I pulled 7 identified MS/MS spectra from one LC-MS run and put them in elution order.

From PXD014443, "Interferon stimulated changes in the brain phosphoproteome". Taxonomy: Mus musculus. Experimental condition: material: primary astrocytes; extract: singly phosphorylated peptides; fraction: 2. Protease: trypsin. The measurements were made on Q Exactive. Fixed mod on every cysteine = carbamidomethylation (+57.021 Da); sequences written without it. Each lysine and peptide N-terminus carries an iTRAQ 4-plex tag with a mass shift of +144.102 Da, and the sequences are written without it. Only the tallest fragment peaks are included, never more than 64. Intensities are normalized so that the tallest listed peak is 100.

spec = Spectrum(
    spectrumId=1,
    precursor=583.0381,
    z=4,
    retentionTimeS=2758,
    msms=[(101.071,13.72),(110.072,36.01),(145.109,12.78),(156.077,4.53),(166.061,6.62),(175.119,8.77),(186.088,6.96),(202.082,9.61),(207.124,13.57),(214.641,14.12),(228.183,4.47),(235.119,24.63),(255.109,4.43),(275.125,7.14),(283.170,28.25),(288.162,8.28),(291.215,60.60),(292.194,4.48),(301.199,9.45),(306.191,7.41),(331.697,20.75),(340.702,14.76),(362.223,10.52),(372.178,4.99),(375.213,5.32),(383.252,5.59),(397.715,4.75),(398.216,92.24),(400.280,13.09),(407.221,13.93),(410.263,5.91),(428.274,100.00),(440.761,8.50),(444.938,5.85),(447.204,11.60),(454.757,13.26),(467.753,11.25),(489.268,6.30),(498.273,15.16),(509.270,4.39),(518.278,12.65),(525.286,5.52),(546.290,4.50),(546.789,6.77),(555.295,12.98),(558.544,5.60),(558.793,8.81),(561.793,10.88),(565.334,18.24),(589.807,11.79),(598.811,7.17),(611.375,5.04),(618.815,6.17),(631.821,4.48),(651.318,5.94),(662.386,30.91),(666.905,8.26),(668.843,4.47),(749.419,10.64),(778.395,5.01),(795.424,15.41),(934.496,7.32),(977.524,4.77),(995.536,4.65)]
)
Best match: VRPNS[Phospho]DLSNSTGQSPHHK
Confidence: 0.99
Modified residues: phosphorylation on S5
Explained intensity: 81%
Protein match: MAP/microtubule affinity-regulating kinase 3 (Mark3, Q03141)
Residues the ladder does not order: V1-R2, P3-N4, S5-D6, L7-S8, G12-Q13
Identified fragments:
- Q immonium, 101.071
- H immonium, 110.072
- cleaved tag, 145.109
- int. GQ, 186.088
- int. SN, 202.082
- int. PH-CO, 207.124
- y2++, 214.641
- int. PH, 235.119
- int. HH, 275.125
- y3++, 283.170
- y1, 291.215
- b4++, 306.191
- y4++, 331.697
- b5-H3PO4++, 340.702
- int. PHH, 372.178
- y5++, 375.213
- b2-NH3, 383.252
- b6-H3PO4++, 398.216
- b2, 400.280
- y2-H2O, 410.263
- y2, 428.274
- b6++, 447.204
- b7-H3PO4++, 454.757
- y7++, 467.753
- b8-H3PO4++, 498.273
- y8-H2O++, 509.270
- y8++, 518.278
- b9-H3PO4++, 555.295
- p-H3PO4++++, 558.544
- p-H3PO4++++ 13C, 558.793
- y9++, 561.793
- y3, 565.334
- b10-H3PO4++, 598.811
- b4, 611.375
- y10++, 618.815
- y4, 662.386
- y5, 749.419
- b6-H3PO4, 795.424
- y7, 934.496
- b8-H3PO4, 995.536

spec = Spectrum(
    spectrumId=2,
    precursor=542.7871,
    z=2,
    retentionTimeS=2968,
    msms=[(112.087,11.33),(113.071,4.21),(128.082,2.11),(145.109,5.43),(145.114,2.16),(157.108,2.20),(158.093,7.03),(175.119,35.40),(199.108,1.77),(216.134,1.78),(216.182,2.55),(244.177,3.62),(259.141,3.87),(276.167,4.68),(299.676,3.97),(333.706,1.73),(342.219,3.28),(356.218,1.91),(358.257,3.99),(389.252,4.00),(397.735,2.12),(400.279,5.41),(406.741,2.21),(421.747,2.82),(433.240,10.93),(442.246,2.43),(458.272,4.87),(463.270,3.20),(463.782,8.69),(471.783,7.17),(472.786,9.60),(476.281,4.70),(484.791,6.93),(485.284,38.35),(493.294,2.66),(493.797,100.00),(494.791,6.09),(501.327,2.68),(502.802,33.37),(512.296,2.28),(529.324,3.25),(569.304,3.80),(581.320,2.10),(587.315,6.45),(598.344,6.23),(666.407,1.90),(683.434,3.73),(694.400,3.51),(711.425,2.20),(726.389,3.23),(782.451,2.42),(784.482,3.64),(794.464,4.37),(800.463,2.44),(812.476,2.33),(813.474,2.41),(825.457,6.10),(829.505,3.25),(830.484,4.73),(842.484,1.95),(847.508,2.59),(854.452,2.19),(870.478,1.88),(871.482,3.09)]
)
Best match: VRES[Phospho]ITR
Confidence: 0.99
Modified residues: phosphorylation on S4
Explained intensity: 51%
Protein match: Filamin-B (Flnb, Q80X90)
Residues the ladder does not order: none
Identified fragments:
- R-NH3 immonium, 112.087
- cleaved tag, 145.109
- y1-H2O, 157.108
- y1-NH3, 158.093
- y1, 175.119
- a1, 216.182
- b1, 244.177
- y2-NH3, 259.141
- y2, 276.167
- b4-H3PO4++, 299.676
- b5-H3PO4++, 356.218
- y3, 389.252
- b2, 400.279
- b6-H3PO4++, 406.741
- y4-H3PO4, 458.272
- p-H3PO4++, 493.797
- a3, 501.327
- b3-NH3, 512.296
- b3, 529.324
- y5-H3PO4, 587.315
- b4-H3PO4, 598.344
- b5-H3PO4, 711.425
- b6-H3PO4, 812.476
- b6-H3PO4 13C, 813.474

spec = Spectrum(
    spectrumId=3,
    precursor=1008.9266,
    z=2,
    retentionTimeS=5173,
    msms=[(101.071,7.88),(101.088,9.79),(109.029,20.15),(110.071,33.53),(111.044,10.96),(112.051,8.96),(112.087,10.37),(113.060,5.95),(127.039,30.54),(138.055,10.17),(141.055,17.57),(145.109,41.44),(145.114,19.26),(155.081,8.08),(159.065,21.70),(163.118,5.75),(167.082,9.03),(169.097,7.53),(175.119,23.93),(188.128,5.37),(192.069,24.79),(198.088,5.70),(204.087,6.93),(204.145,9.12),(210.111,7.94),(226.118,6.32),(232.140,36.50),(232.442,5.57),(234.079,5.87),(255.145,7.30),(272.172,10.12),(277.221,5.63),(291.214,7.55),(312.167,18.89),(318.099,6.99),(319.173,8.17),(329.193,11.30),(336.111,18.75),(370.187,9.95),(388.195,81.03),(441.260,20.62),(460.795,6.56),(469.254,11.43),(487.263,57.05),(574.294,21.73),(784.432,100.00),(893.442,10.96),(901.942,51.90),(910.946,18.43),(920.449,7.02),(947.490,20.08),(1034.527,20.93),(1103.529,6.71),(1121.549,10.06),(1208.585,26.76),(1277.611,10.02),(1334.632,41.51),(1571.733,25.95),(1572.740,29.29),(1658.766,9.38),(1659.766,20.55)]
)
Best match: SSS[Phospho]VGS[Phospho]SSSYPISSAGPR
Confidence: 0.90
Modified residues: phosphorylation on S3 and phosphorylation on S6
Explained intensity: 52%
Protein match: Plectin (Plec, Q9QXS1)
Residues the ladder does not order: S3-S6, P11-I12, S14-A15
Identified fragments:
- R-NH3 immonium, 112.087
- cleaved tag, 145.109
- int. GP, 155.081
- y1, 175.119
- a1, 204.145
- int. AGP, 226.118
- b1, 232.140
- y2-NH3, 255.145
- y2, 272.172
- y3-NH3, 312.167
- b2, 319.173
- y3, 329.193
- b3-H3PO4, 388.195
- y5-H2O, 469.254
- y5, 487.263
- y6, 574.294
- y8, 784.432
- y9, 947.490
- y10, 1034.527
- y11, 1121.549
- y12, 1208.585
- y13-H3PO4, 1277.611
- y14-H3PO4, 1334.632

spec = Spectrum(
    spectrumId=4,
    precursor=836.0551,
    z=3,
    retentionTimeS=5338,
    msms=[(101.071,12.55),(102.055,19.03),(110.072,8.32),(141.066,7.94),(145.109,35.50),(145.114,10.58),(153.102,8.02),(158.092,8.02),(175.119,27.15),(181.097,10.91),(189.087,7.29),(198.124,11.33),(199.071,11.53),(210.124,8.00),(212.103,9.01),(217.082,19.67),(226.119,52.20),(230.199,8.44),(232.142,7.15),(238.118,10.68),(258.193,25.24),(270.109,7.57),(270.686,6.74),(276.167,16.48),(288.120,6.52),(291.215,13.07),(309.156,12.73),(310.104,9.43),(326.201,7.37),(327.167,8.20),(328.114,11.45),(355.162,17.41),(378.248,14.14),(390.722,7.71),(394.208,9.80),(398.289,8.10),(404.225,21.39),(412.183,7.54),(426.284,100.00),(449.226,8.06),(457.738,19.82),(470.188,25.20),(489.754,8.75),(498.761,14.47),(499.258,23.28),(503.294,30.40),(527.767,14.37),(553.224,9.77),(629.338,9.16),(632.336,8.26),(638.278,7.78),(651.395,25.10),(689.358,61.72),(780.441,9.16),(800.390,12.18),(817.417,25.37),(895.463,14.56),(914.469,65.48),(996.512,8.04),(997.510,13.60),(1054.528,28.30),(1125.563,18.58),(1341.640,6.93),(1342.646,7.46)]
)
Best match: LPAPQEDTASEAGT[Phospho]PQGEVQTR
Confidence: 0.99
Modified residues: phosphorylation on T14
Explained intensity: 80%
Protein match: RNA-binding protein Raly (Raly, Q64012)
Residues the ladder does not order: P2-A3, P4-Q5, A9-T14
Identified fragments:
- Q immonium, 101.071
- E immonium, 102.055
- cleaved tag, 145.109
- y1-NH3, 158.092
- y1, 175.119
- int. DT-CO, 189.087
- int. PQ-CO, 198.124
- int. DT-H2O, 199.071
- int. DT, 217.082
- int. PQ, 226.119
- a1, 230.199
- b1, 258.193
- int. DTA-H2O, 270.109
- y2, 276.167
- int. DTA, 288.120
- int. PQE, 355.162
- int. PAPQ, 394.208
- a3, 398.289
- y3, 404.225
- int. PQGE, 412.183
- b3, 426.284
- y8-NH3++, 449.226
- y8++, 457.738
- int. PQED, 470.188
- y9-H3PO4++, 499.258
- y4, 503.294
- y10-H3PO4++, 527.767
- y5, 632.336
- int. PAPQED, 638.278
- b5, 651.395
- y6, 689.358
- b6, 780.441
- y7-NH3, 800.390
- y7, 817.417
- b7, 895.463
- y8, 914.469
- b8, 996.512
- y9-H3PO4, 997.510
- y10-H3PO4, 1054.528
- y11-H3PO4, 1125.563
- y13-H3PO4, 1341.640
- y13-H3PO4 13C, 1342.646

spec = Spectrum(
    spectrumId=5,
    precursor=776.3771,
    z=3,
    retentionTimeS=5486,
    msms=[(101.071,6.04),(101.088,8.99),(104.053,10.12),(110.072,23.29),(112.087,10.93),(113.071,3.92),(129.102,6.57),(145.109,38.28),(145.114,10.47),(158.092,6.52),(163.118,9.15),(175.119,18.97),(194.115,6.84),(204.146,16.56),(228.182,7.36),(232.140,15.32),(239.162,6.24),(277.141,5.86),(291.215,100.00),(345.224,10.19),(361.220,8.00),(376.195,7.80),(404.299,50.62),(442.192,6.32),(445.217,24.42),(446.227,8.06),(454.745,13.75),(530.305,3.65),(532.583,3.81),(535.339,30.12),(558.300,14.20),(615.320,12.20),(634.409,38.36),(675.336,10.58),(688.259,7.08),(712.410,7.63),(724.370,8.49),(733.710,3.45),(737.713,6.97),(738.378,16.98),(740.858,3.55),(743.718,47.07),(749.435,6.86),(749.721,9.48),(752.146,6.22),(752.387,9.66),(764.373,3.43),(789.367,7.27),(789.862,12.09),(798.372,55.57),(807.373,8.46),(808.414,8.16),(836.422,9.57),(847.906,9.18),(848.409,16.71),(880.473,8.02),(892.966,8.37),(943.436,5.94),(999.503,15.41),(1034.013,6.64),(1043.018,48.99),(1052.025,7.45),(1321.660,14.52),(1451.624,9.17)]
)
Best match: SSGS[Phospho]LGHRPSQEMDVMLK
Confidence: 0.95
Modified residues: phosphorylation on S4
Explained intensity: 68%
Protein match: Centrosomal protein of 170 kDa (Cep170, Q6A065)
Residues the ladder does not order: S2-G3, G6-R8, P9-E12
Identified fragments:
- Q immonium, 101.071
- M immonium, 104.053
- H immonium, 110.072
- R-NH3 immonium, 112.087
- cleaved tag, 145.109
- a1, 204.146
- b1, 232.140
- y1, 291.215
- b3, 376.195
- y2, 404.299
- int. PSQE, 442.192
- b4-H3PO4, 445.217
- b8-H3PO4++, 454.745
- y3, 535.339
- b5-H3PO4, 558.300
- b6-H3PO4, 615.320
- y4, 634.409
- b12-H3PO4++, 675.336
- int. PSQEMD, 688.259
- b13-H3PO4++, 740.858
- p-H3PO4+++, 743.718
- y5, 749.435
- b7-H3PO4, 752.387
- b14-H3PO4++, 798.372
- y13++, 836.422
- b15-H3PO4++, 847.906
- b15-H3PO4++ 13C, 848.409
- y6, 880.473
- y14++, 892.966
- y17-H3PO4++, 999.503
- y10, 1321.660

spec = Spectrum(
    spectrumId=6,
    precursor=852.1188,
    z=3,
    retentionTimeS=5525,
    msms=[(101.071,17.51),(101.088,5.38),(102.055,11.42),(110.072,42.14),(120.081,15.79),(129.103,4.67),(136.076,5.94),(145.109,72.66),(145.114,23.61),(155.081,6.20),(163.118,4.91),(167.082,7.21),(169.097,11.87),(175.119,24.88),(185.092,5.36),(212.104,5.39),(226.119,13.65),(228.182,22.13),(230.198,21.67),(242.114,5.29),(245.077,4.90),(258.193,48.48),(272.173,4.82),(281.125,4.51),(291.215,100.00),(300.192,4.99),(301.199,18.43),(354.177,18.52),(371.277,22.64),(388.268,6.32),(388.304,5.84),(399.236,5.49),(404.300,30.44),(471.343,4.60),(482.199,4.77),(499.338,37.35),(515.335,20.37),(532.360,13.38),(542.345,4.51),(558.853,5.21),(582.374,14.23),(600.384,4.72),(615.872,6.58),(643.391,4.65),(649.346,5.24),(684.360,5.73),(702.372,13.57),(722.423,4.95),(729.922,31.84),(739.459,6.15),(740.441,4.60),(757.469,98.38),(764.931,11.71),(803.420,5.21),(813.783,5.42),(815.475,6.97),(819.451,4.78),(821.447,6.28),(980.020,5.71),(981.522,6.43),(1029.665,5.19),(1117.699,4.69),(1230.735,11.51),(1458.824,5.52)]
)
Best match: LLQTTNNS[Phospho]PMNSKPQQIK
Confidence: 0.95
Modified residues: phosphorylation on S8
Explained intensity: 66%
Protein match: GTP-binding protein 1 (Gtpbp1, O08582)
Residues the ladder does not order: T5-N6, N7-S8, P9-M10, P14-Q15
Identified fragments:
- Q immonium, 101.071
- cleaved tag, 145.109
- int. PQ, 226.119
- a1, 230.198
- b1, 258.193
- y1, 291.215
- int. PQQ, 354.177
- b2, 371.277
- y2, 404.300
- a3, 471.343
- b3, 499.338
- y6++, 515.335
- y3, 532.360
- y7++, 558.853
- b4-H2O, 582.374
- b4, 600.384
- y8++, 615.872
- y4-NH3, 643.391
- int. PMNSK, 702.372
- y10++, 729.922
- y5-NH3, 740.441
- y5, 757.469
- b6, 815.475
- p-H3PO4+++, 819.451
- y12-H3PO4++, 821.447
- y6, 1029.665
- y8, 1230.735
- y10, 1458.824

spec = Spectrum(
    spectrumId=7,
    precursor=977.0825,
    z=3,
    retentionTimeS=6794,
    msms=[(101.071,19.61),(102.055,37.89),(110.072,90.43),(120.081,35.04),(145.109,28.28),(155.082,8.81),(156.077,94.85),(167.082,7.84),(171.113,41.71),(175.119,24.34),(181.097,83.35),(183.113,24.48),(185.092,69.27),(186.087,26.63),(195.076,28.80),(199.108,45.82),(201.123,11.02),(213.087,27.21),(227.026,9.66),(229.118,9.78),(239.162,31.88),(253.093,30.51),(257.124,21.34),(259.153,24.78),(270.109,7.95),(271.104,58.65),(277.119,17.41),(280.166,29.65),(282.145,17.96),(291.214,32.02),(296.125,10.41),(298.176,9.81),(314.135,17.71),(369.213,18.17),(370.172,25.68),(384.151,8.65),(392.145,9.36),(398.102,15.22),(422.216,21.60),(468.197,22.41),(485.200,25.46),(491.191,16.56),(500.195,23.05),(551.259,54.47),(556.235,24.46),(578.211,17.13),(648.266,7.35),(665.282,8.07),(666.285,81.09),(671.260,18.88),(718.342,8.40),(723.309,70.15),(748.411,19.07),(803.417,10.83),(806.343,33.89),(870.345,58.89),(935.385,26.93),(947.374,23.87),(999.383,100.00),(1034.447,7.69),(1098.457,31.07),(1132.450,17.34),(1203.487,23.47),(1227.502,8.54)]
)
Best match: NYEDGM[Oxidation]EVETTPTVAGQFEDADVDH
Confidence: 0.99
Modified residues: oxidation on M6
Explained intensity: 76%
Protein match: Methylosome subunit pICln (Clns1a, Q61189)
Residues the ladder does not order: T10-V14, G16-Q17, F18-E19
Identified fragments:
- Q immonium, 101.071
- E immonium, 102.055
- H immonium, 110.072
- F immonium, 120.081
- cleaved tag, 145.109
- y1, 156.077
- int. VA, 171.113
- int. TP-H2O, 181.097
- int. TV-H2O, 183.113
- int. GQ, 186.087
- int. TP, 199.108
- int. TV, 201.123
- int. EV, 229.118
- y2-H2O, 253.093
- int. AGQ, 257.124
- b1, 259.153
- y2, 271.104
- int. FE, 277.119
- int. PTV-H2O, 280.166
- int. PTV, 298.176
- int. PTVA, 369.213
- y3, 370.172
- int. FED, 392.145
- b2, 422.216
- y4, 485.200
- b3, 551.259
- y5, 556.235
- b4, 666.285
- y6, 671.260
- b5, 723.309
- b6-CH4SO, 806.343
- b6, 870.345
- b7-CH4SO, 935.385
- y8, 947.374
- b7, 999.383
- b8, 1098.457
- y10, 1132.450
- y11, 1203.487
- b9, 1227.502